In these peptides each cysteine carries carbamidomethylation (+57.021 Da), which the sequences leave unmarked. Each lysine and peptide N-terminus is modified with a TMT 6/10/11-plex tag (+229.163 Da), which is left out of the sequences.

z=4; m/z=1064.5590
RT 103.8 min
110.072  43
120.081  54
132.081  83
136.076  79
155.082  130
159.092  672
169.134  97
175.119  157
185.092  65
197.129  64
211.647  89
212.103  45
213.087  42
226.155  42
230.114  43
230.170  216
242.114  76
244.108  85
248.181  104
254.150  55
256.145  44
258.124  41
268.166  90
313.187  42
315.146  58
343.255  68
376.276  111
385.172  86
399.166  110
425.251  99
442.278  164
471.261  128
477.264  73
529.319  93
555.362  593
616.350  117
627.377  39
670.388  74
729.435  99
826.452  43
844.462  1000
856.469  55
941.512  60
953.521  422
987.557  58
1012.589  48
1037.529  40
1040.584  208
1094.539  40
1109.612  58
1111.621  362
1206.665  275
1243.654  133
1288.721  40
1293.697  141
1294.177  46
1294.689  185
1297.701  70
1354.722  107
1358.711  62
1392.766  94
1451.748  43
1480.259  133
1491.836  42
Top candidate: LGESLDPVAWGWQTPEQRPNCIVVSPGVPWDLPGLR (confidence 99%)
Chemical formula: C191[13C]4H297N50[15N]O54S
Precursor error: +4.3 ppm
Bond coverage: 23 of 35
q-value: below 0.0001
Species: Synechococcus elongatus
Residues the ladder does not order: G2-E3, W12-Q13, P15-I22, G27-V28, P33-L35
Peak labels: 175.119 y1 +R | 442.278 y4 +PGL | 555.362 y5 +L | 670.388 y6 +D | 856.469 y7 +W | 953.521 y8 +P | 477.264 y8^2+ | 1109.612 y10 +GV | 1206.665 y11 +P | 1293.697 y12 +S | 1392.766 y13 +V | 1491.836 y14 +V | 1243.654 y22^2+ | 1294.177 y23^2+ +T | 343.255 b1 +L | 529.319 b3 +GE | 616.350 b4 +S | 729.435 b5 +L | 844.462 b6 +D | 941.512 b7 +P | 1040.584 b8 +V | 1111.621 b9 +A | 1297.701 b10 +W | 1354.722 b11 +G | 425.251 y4-NH3 | 826.452 b6-H2O | 1012.589 a8 | 155.082 PG internal | 169.134 PV-CO internal | 185.092 SP internal | 197.129 PV internal | 212.103 PN internal | 213.087 DP internal | 230.114 QT internal | 242.114 SPG internal | 244.108 WG internal | 254.150 PGV internal | 258.124 AW internal | 268.166 PVA internal | 315.146 WQ internal | 399.166 PWD internal | 159.092 immonium W | 230.170 whole tag | 1294.689 y12 M+1

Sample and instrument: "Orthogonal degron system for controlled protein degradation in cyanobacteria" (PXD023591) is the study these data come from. This one is from Synechococcus elongatus PCC 7942 = FACHB-805. The sample: strain: PCC 7942; method: TMT labelling, nanoLC-MS/MS Q Exactive HF-X, HCD DDA; mixed conditions: uninduced, 2 h induced, 4 h induced degron system (3 replicates each). Digestion was done with trypsin.